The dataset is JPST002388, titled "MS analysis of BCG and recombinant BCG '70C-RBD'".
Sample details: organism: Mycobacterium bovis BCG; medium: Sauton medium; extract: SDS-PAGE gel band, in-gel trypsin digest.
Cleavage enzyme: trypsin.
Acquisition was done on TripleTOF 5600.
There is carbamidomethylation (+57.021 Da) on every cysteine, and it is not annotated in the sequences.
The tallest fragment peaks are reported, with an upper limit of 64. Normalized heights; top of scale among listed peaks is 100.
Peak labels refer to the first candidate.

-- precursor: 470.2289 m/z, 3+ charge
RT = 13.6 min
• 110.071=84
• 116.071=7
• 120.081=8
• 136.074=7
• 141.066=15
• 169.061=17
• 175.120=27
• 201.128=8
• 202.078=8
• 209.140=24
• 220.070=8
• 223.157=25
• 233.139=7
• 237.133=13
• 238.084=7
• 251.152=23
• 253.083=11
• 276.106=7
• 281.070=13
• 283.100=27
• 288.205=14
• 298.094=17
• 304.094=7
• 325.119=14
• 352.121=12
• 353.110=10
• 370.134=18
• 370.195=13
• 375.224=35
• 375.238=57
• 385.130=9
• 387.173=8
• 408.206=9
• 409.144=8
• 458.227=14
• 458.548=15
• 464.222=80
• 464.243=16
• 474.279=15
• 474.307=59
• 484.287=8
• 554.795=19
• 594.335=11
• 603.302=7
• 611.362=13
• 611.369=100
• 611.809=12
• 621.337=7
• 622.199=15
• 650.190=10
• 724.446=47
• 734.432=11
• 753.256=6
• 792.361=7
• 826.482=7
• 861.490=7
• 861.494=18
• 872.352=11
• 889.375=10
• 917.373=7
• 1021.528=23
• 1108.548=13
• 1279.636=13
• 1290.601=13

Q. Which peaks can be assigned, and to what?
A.
ion	m/z
immonium H	110.07
b2-H2O	169.06
y1	175.12
internal HV-CO	209.14
internal HI-CO	223.16
internal HV	237.13
internal HI	251.15
b3-H2O	283.10
y2	288.21
b4-H2O	370.13
y9+++	370.20
y3	375.24
internal SCH	385.13
y10+++	408.21
precursor-H2O+++	464.22
y4	474.31
y9++	554.80
y5-NH3	594.34
y10-NH3++	603.30
y5	611.36
y10++	611.81
y6	724.45
y7	861.49
b8-H2O	917.37
y8	1021.53
y9	1108.55
y11	1279.64

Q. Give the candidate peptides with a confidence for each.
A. EGNSCHIHVSLR
Match probability: 99%